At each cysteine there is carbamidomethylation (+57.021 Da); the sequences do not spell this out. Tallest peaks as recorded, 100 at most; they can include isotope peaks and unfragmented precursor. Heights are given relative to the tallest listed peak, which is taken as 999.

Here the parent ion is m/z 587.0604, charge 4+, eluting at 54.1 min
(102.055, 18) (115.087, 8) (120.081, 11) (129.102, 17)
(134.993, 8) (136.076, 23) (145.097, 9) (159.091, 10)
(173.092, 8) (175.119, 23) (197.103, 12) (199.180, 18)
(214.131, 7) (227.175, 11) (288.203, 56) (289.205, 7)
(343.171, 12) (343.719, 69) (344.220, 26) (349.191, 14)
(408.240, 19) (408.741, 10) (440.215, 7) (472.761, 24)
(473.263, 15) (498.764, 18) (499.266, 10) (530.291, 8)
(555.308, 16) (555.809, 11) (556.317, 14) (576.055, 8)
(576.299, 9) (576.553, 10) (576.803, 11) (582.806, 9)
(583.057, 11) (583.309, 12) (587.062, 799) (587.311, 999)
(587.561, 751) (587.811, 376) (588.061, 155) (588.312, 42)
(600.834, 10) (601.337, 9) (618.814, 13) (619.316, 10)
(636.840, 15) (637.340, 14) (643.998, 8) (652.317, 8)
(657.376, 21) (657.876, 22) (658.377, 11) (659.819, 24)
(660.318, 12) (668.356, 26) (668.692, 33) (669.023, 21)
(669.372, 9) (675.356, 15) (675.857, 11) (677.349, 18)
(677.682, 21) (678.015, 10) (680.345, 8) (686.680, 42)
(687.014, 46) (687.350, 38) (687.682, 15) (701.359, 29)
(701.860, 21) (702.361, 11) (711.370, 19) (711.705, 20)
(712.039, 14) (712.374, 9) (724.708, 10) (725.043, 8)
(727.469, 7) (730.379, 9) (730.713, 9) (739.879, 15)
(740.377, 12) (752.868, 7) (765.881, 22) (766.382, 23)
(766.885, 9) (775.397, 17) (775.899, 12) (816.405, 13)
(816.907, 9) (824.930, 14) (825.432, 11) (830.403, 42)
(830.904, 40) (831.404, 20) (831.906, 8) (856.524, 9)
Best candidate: GREPTRVAELYEEELRELR
Probability: 0.99
PTMs: none; Chemical formula: C100H165N31O34; Monoisotopic mass: 2344.2135 Da; Precursor error: -0.4 ppm; From protein: Desmin (DES, P17661); Protein positions: 145-163; Order taken from the database: G1-R2, P4-R6, L15-E17
Fragment matches: imm E = 102.06; imm Y = 136.08; y(1) = 175.12; b(2)-NH3 = 197.10; b(2) = 214.13; y(2) = 288.20; y(2) M+1 = 289.21; b(3) = 343.17; y(5)²⁺ = 343.72; y(5)²⁺ M+1 = 344.22; b(6)²⁺ = 349.19; y(6)²⁺ = 408.24; y(6)²⁺ M+1 = 408.74; y(7)²⁺ = 472.76; y(7)²⁺ M+1 = 473.26; b(9)²⁺ = 498.76; b(9)²⁺ M+1 = 499.27; b(10)²⁺ = 555.31; b(10)²⁺ M+1 = 555.81; precursor-NH3⁴⁺ = 582.81; precursor-NH3⁴⁺ M+1 = 583.06; precursor-NH3⁴⁺ M+2 = 583.31; precursor⁴⁺ = 587.06; precursor⁴⁺ M+1 = 587.31; precursor⁴⁺ M+2 = 587.56; precursor⁴⁺ M+3 = 587.81; y(9)²⁺ = 618.81; y(9)²⁺ M+1 = 619.32; b(11)²⁺ = 636.84; b(11)²⁺ M+1 = 637.34; y(16)³⁺ = 668.36; y(16)³⁺ M+1 = 668.69; y(16)³⁺ M+2 = 669.02; y(10)²⁺ = 675.36; y(10)²⁺ M+1 = 675.86; b(6)-NH3 = 680.35; b(17)³⁺ = 686.68; b(17)³⁺ M+1 = 687.01; b(17)³⁺ M+2 = 687.35; b(17)³⁺ M+3 = 687.68; b(12)²⁺ = 701.36; b(12)²⁺ M+1 = 701.86; b(12)²⁺ M+2 = 702.36; y(17)³⁺ = 711.37; y(17)³⁺ M+1 = 711.71; y(17)³⁺ M+2 = 712.04; y(17)³⁺ M+3 = 712.37; y(11)²⁺ = 739.88; y(11)²⁺ M+1 = 740.38; b(13)²⁺ = 765.88; b(13)²⁺ M+1 = 766.38; b(13)²⁺ M+2 = 766.89; y(12)²⁺ = 775.40; y(12)²⁺ M+1 = 775.90; y(13)²⁺ = 824.93; y(13)²⁺ M+1 = 825.43; b(14)²⁺ = 830.40; b(14)²⁺ M+1 = 830.90; b(14)²⁺ M+2 = 831.40; b(14)²⁺ M+3 = 831.91

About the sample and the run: Organism(s): Homo sapiens. Recorded for this sample: run type: fraction series; material: ureter tissue; clinical group: healthy; extract: whole tissue protein extract, OFFGel isoelectric focusing prefractionation, tryptic digest; method: Q Exactive, 120 min reversed-phase gradient, DDA; fraction: OFFGel fraction 3. Enzyme: trypsin. The method of fragmentation was HCD.